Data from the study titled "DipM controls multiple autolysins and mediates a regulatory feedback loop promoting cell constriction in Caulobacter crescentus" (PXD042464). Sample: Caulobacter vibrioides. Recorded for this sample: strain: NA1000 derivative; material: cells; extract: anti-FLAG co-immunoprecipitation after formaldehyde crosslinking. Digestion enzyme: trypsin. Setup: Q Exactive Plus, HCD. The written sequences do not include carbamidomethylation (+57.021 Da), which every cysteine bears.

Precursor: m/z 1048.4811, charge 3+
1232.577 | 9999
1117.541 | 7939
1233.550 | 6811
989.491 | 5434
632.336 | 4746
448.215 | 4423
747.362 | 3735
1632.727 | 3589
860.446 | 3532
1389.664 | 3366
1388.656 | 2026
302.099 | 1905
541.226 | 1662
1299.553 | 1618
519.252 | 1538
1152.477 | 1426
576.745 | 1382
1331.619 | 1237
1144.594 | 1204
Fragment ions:
y12+: 1232.577
y11+: 1117.541
y9+: 989.491
y6+: 632.336
y4+: 448.215
y7+: 747.362
y16+: 1632.727
y8+: 860.446
y14+ isotope: 1389.664
y14+: 1388.656
internal DDA: 302.099
b9++: 541.226
b11+: 1299.553
y5+: 519.252
b10+: 1152.477
b10++: 576.745
y13+: 1331.619
Peptide matches:
1) YLKDDAEMDAFLVDEGVDGAELDLASGER (confidence 0.99)
Elemental formula: C134H207N33O52S; Monoisotopic mass: 3142.4289 Da; Backbone bonds with an ion: 14 of 28; Protein match: DNA gyrase subunit B (gyrB, B8GXQ0); Order not fixed by the main ion series: Y1-D9, L12-V13, D14-E15, G19-A20, S26-R29